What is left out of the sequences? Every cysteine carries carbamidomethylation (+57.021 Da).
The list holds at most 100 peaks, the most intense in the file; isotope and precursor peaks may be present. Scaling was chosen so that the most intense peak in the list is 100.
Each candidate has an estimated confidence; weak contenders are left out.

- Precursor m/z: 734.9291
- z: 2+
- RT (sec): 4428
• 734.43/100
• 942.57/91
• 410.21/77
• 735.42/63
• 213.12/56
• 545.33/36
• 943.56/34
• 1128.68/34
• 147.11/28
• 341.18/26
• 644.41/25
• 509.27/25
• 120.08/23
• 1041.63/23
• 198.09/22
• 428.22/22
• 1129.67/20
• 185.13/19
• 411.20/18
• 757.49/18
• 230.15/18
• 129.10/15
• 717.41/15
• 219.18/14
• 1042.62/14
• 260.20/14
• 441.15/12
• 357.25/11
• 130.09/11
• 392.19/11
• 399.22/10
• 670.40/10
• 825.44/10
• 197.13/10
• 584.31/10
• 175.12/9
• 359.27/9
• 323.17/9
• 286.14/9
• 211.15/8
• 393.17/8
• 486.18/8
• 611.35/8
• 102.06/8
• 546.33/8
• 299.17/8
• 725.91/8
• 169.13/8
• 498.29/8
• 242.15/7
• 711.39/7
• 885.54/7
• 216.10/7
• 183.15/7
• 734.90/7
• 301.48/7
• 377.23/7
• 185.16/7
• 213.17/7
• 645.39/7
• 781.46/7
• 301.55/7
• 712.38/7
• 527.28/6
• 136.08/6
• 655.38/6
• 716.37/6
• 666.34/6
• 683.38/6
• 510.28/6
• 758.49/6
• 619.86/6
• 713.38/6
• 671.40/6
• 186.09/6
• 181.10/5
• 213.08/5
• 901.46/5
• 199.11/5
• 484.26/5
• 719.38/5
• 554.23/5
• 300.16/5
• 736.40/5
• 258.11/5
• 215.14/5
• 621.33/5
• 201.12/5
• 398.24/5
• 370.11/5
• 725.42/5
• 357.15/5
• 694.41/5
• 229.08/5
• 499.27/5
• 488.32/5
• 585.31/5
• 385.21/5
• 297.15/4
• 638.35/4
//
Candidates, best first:
1. [+27.9949]-ALQSVGQIVGEVLK [0.85]
PTMs: formylation on the N-terminus
Intensity explained: 54%
Backbone bonds with an ion: 12 of 13
Observed mass: 1467.844 Da
Order not fixed by the main ion series: A1-L2
Identified fragments:
102.06: imm E
129.10: y1-H2O
130.09: y1-NH3
147.11: y1
185.13: a2
198.09: internal QS-H2O
213.12: b2
216.10: internal QS
242.15: internal LQ
260.20: y2
286.14: internal VGE
323.17: b3-H2O
341.18: b3
359.27: y3
385.21: internal VGEV
398.24: internal VGQI
399.22: internal IVGE
410.21: b4-H2O
428.22: b4
488.32: y4
509.27: b5-H2O
527.28: b5
545.33: y5
546.33: y5 M+1
584.31: b6
585.31: b6 M+1
619.86: y12-H2O++
644.41: y6
712.38: b7
713.38: b7 M+1
725.91: parent-H2O++
757.49: y7
825.44: b8
885.54: y8
942.57: y9
943.56: y9 M+1
1041.63: y10
1042.62: y10 M+1
1128.68: y11

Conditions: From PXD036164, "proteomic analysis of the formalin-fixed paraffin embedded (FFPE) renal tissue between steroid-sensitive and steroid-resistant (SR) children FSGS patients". Biological source: Homo sapiens. Pediatric focal segmental glomerulosclerosis patients were compared by steroid response to find proteins and pathways linked to steroid resistance. Formalin-fixed paraffin-embedded renal biopsies from steroid-sensitive and steroid-resistant patients were profiled by label-free LC-MS/MS proteomics. Recorded for this sample: material: kidney biopsy, formalin-fixed paraffin-embedded; clinical group: focal segmental glomerulosclerosis (children). Enzymatic digestion was performed using trypsin. Acquisition details: instrument Q Exactive HF, fragmentation HCD.